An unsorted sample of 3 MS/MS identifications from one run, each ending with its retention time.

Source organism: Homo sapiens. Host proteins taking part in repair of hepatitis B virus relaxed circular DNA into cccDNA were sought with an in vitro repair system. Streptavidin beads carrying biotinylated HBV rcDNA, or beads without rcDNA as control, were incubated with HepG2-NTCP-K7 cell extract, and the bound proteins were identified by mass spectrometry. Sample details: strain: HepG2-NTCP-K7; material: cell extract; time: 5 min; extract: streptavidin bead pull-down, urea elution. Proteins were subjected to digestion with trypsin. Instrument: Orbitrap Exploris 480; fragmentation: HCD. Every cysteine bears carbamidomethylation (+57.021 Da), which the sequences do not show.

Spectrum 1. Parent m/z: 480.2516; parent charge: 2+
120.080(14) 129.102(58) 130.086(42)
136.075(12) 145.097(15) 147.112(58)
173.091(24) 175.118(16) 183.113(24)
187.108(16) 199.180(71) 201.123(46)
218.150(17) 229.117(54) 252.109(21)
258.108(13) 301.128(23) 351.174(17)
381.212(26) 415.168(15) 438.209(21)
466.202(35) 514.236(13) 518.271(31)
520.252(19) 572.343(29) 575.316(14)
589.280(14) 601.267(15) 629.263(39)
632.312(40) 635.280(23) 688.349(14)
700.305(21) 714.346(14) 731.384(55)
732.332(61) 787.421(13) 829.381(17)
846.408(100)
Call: IDVNHYAK, 99%
What each peak is:
  129.102 y1-H2O
  130.086 y1-NH3
  136.075 Y immonium
  147.112 y1
  201.123 a2
  218.150 y2
  229.117 b2
  252.109 int NH
  301.128 int HY
  351.174 int VNH
  381.212 y3
  466.202 int DVNH
  514.236 int VNHY
  518.271 y4
  632.312 y5
  731.384 y6
  829.381 y7-NH3
  846.408 y7
RT (min): 21.7

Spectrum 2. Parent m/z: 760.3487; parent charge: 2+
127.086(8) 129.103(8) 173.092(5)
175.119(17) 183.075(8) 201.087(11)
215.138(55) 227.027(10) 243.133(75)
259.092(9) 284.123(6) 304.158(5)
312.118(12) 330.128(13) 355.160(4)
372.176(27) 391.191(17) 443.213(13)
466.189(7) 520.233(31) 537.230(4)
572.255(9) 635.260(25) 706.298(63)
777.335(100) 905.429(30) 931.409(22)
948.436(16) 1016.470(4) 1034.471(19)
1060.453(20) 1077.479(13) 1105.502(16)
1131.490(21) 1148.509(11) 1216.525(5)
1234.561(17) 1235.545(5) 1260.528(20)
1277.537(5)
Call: LEEAEK[+43.0058]AADESER, 90%
What each peak is:
  173.092 int EA-CO
  175.119 y1
  183.075 int EA-H2O
  201.087 int EA
  215.138 a2
  243.133 b2
  259.092 int EE
  304.158 y2
  312.118 int EEA-H2O
  330.128 int EEA
  372.176 b3
  391.191 y3
  443.213 b4
  520.233 y4
  572.255 b5
  635.260 y5
  706.298 y6
  777.335 y7
  931.409 y8-NH3
  948.436 y8
  1060.453 y9-NH3
  1077.479 y9
  1131.490 y10-NH3
  1148.509 y10
  1216.525 b11
  1260.528 y11-NH3
RT (min): 22.7

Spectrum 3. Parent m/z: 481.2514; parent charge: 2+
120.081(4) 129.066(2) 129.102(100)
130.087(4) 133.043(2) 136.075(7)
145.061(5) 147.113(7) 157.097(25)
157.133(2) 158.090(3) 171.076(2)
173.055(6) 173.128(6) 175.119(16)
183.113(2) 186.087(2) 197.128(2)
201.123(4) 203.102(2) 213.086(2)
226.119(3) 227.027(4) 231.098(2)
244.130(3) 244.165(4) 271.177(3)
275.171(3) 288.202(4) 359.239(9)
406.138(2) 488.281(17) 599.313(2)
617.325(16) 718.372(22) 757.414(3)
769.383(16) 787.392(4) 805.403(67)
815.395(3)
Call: [+43.0058]-ISTEEAIR, 90%
What each peak is:
  129.102 a1
  157.097 b1
  158.090 y1-NH3
  175.119 y1
  203.102 int TE-CO
  213.086 int TE-H2O
  226.119 b2-H2O
  231.098 int TE
  244.130 b2
  271.177 y2-NH3
  288.202 y2
  359.239 y3
  488.281 y4
  599.313 y5-H2O
  617.325 y5
  718.372 y6
  805.403 y7
RT (min): 38.8